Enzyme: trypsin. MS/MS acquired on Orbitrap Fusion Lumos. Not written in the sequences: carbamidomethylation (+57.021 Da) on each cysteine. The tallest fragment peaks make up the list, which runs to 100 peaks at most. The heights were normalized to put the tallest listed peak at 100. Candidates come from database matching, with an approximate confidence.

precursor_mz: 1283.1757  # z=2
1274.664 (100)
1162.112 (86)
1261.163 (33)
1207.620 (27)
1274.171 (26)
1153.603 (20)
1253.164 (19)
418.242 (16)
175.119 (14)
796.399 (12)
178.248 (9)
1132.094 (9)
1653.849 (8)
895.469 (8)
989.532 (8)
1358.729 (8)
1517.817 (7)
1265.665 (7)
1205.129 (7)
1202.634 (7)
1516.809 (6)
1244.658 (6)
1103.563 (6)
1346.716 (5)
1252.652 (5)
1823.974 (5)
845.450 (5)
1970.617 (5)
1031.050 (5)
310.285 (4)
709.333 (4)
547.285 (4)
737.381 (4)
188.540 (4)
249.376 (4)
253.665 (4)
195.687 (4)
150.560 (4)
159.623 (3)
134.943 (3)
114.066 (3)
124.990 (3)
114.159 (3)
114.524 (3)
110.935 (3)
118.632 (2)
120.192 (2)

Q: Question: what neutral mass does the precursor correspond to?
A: By the relation M = (m/z − 1.00728) × 2, M is 2564.337 Da.

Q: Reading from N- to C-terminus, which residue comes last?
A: Arginine (R)

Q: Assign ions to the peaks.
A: 175.119 = y1+, 418.242 = y4+, 547.285 = y5+, 796.399 = b7+, 845.450 = y8+, 895.469 = b8+, 989.532 = y18++, 1031.050 = y19-H2O++, 1103.563 = b10+, 1153.603 = y21-NH3++, 1162.112 = y21++, 1202.634 = b11+, 1207.620 = y11+, 1274.171 = prec-H2O++, 1274.664 = prec-NH3++, 1358.729 = b12+, 1516.809 = y14-NH3+, 1517.817 = y14-NH3+ iso1, 1653.849 = y15-NH3+, 1823.974 = y17-NH3+

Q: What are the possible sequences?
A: IEPFTHAVHAVRPHQGQIETAAR
Reliability: 99%

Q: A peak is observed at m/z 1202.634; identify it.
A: The m/z 1202.634 peak is b11+, meaning the first 11 residues (IEPFTHAVHAV), charge 1+.

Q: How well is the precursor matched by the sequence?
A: Calculation gives m/z 1283.1753, hence an error of +0.3 ppm.

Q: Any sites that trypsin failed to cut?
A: There are none.

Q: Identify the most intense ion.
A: Identity of m/z 1274.664: prec-NH3++ - the whole peptide after loss of ammonia.